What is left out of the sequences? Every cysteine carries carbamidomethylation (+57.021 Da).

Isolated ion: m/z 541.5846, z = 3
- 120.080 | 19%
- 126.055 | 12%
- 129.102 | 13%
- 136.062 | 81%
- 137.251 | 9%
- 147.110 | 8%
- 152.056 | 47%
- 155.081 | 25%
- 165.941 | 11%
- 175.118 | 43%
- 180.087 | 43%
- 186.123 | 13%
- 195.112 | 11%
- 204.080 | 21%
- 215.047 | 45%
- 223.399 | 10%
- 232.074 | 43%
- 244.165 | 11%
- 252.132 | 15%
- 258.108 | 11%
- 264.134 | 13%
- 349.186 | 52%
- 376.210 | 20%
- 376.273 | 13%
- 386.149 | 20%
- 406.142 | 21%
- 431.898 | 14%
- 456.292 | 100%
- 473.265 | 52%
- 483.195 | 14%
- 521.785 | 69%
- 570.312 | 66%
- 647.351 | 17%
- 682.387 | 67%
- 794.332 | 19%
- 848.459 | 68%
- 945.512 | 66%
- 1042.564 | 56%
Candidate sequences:
- ACPGPPPPS(ph)PEPLAR [99%]
Modifications: phosphorylation on S9 | Molecular formula: C68H108N19O23PS | Monoisotopic mass: 1621.7324 Da | Cleavages seen: 5 of 14 | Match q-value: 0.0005 | Protein match: Bcl-2-like protein 12 (BCL2L12, Q9HB09) | Stretches of unproven order: A1-C2, P3-G4, P5-S9, P10-E11, P12-A14
Assignments: 155.081 is int. PG; 175.118 is y1; 195.112 is int. PP; 204.080 is a2; 232.074 is b2; 252.132 is int. PGP; 349.186 is int. PGPP; 376.210 is y7-H3PO4²⁺; 386.149 is b4; 456.292 is y4; 473.265 is y9-H3PO4²⁺; 521.785 is y10-H3PO4²⁺; 570.312 is y11-H3PO4²⁺; 647.351 is y13-H3PO4²⁺; 682.387 is y6; 848.459 is y8-H3PO4; 945.512 is y9-H3PO4; 1042.564 is y10-H3PO4

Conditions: In terms of species, the sample is from Homo sapiens. The sample: material: cancer cell line. Protein cleavage by trypsin. Instrument of acquisition: Q Exactive Plus.